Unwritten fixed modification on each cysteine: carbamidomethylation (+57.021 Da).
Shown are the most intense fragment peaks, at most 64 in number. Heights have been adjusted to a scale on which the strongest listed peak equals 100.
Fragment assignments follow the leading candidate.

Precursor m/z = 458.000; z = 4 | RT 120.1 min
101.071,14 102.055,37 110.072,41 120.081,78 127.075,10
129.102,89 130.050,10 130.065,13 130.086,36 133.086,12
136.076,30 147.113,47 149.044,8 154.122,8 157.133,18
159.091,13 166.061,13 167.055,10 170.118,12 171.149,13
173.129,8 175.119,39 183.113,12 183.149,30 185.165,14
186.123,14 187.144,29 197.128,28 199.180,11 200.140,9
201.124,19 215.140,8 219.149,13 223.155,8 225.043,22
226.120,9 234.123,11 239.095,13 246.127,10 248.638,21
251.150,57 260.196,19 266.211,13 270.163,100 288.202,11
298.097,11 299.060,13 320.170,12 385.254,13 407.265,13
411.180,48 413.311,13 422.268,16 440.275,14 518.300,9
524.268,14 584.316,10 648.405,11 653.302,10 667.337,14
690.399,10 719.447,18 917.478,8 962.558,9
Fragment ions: y1 = 147.113 | y2 = 260.196 | y3 = 407.265 | y5 = 648.405 | y6 = 719.447 | y8 = 962.558 | b2 = 251.150 | b3 = 411.180 | b4 = 524.268 | b5 = 653.302 | y1-H2O = 129.102 | y1-NH3 = 130.086 | y4-NH3 = 518.300 | a2 = 223.155 | imm Q = 101.071 | imm E = 102.055 | imm H = 110.072 | imm F = 120.081
Assignment: IHCLENVDKALQFLK selected as M+1 (90%)
Modified residues: only the fixed ones
Formula: C82H134N22O23S
Theoretical neutral mass: 1826.9713 Da
Bond coverage: 10 of 14

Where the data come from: In terms of species, the sample is from Homo sapiens. The sample: material: peripheral blood mononuclear cells; treatment: untreated control; extract: nuclear proteins; method: Q Exactive LC-MS/MS. Peptides were produced with trypsin as the protease. Fragmentation was done with HCD.